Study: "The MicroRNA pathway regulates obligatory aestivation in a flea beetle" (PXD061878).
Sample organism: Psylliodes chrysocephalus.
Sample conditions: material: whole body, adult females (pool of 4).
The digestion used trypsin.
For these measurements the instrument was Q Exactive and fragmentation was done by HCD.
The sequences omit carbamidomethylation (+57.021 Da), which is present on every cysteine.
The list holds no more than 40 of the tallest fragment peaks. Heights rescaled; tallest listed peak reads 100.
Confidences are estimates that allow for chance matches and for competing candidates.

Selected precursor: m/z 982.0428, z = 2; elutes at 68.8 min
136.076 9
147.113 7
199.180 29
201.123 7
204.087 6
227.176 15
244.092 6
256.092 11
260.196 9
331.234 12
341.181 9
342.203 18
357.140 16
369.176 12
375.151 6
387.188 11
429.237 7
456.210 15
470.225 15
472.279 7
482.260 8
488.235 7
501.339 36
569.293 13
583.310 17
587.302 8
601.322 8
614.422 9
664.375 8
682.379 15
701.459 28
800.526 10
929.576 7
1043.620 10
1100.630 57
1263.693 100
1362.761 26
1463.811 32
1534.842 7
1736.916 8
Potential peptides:
1. LIDSATVYGNEVSIGLALK, confident
Molecular formula: C88H147N21O29
Theoretical neutral mass: 1962.0674 Da
Protein match: NADP-dependent oxidoreductase domain-containing protein (PSYICH_LOCUS9246, A0A9P0GG91)
Position in protein: 76-94
Species: Psylliodes chrysocephalus
Precursor neutral mass: 1962.071 Da
Residues whose order the peaks leave open: G15-L16
Peaks accounted for: 1263.693 [y12], 1100.630 [y11], 501.339 [y5], 1463.811 [y14], 199.180 [a2], 701.459 [y7], 1362.761 [y13], 342.203 [b3], 583.310 [b6-H2O], 682.379 [b7-H2O], 227.176 [b2], 331.234 [y3], 387.188 [internal IDSA], 800.526 [y8], 1043.620 [y10], 260.196 [y2], 614.422 [y6], 136.076 [imm Y], 601.322 [b6], 1736.916 [y17], 482.260 [b5-H2O], 1534.842 [y15], 429.237 [b4], 147.113 [y1], 929.576 [y9], 201.123 [internal TV], 244.092 [internal NE], 375.151 [internal DSAT]